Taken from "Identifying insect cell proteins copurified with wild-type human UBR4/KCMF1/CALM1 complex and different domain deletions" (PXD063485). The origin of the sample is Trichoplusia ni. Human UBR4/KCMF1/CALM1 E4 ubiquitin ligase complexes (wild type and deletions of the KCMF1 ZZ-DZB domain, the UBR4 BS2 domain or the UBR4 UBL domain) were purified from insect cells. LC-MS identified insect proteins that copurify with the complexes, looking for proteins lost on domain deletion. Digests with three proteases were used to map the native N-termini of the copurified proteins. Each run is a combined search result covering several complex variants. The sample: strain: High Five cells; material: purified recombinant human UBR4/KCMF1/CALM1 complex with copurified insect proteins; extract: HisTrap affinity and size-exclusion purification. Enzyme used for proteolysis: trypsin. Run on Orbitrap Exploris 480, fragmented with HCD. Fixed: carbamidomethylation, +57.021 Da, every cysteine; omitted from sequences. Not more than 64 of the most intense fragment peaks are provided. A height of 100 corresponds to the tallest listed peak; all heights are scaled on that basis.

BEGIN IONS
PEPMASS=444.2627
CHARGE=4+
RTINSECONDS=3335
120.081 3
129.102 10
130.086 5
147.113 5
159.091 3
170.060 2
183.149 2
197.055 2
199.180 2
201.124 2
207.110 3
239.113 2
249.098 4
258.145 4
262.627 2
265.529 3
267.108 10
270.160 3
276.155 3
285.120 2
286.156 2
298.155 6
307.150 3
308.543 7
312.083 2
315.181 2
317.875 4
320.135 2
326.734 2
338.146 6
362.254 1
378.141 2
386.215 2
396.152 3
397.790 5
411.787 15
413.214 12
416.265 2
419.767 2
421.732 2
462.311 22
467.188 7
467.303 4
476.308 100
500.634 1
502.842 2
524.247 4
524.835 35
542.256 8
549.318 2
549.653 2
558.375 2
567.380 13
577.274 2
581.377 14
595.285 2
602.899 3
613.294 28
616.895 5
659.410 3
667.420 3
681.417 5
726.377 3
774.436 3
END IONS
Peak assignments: y(1) = 147.113 | y(2) = 276.155 | y(3) = 413.214 | y(3)++ = 207.110 | y(4) = 542.256 | y(5) = 613.294 | y(5)++ = 307.150 | y(6) = 726.377 | y(13)++ = 774.436 | b(5)++ = 326.734 | b(6)++ = 362.254 | b(7)++ = 411.787 | b(8)++ = 476.308 | b(8)+++ = 317.875 | b(9)++ = 524.835 | b(10)++ = 581.377 | b(11)++ = 616.895 | b(12)++ = 681.417 | y(1)-H2O = 129.102 | y(1)-NH3 = 130.086 | y(2)-H2O = 258.145 | y(4)-H2O = 524.247 | y(4)-H2O++ = 262.627 | y(5)-H2O = 595.285 | b(8)-H2O++ = 467.303 | a(2) = 199.180 | internal EH-CO = 239.113 | internal EH-H2O = 249.098 | internal EH = 267.108 | internal AEH-H2O = 320.135 | internal AEH = 338.146 | internal EHE-H2O = 378.141 | internal EHE = 396.152 | internal AEHE = 467.188
First choice: LIRLRAVEPLAEHEK (confidence 0.99)
Theoretical neutral mass: 1773.0261 Da | Precursor mass error: -2.5 ppm | Protein: Uncharacterized protein LOC113493124 (LOC113493124, A0A7E5VEQ8) | Position in protein: 452-466 | Measured neutral mass: 1773.022 Da